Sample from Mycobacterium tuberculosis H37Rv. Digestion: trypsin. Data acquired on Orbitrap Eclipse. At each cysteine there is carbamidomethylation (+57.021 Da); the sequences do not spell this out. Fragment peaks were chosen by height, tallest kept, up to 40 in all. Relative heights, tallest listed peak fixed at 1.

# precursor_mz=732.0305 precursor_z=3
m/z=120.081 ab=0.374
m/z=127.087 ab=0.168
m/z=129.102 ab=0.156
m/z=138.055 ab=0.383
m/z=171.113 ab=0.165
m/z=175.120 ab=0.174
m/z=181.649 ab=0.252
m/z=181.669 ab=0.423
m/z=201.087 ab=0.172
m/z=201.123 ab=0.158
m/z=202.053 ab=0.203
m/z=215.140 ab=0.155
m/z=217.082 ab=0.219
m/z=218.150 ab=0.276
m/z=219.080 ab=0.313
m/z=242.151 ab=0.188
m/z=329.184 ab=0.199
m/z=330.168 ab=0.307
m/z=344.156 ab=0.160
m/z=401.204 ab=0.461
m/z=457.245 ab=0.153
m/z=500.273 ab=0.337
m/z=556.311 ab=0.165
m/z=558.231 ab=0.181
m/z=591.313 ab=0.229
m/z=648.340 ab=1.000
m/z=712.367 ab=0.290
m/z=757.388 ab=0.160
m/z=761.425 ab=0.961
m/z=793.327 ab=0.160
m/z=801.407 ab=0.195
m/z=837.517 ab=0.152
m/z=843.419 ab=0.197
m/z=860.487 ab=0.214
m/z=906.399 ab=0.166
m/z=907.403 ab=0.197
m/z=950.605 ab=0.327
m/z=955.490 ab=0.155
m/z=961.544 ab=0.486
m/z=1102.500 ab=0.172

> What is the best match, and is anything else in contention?
TDLAVWAEDTMTVIGMIEAK (confident)

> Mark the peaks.
129.102	y1-H2O
171.113	internal-AV
201.087	internal-AE
201.123	y2-NH3
217.082	b2
218.150	y2
329.184	y3-H2O
330.168	b3
401.204	b4
500.273	b5
591.313	y5
648.340	y6
757.388	b7
761.425	y7
860.487	y8
961.544	y9
1102.500	b10

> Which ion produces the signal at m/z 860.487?
The signal at m/z 860.487 corresponds to y8, namely the last 8 residues (VIGMIEAK), charge 1+.

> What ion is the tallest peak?
The peak at m/z 648.340 belongs to y6, i.e. the last 6 residues (GMIEAK), charge 1+.

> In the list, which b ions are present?
b2, b3, b4, b5, b7 and b10.

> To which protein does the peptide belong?
Putative ligase Rv1013 (pks16, O05598), residues 91 to 110.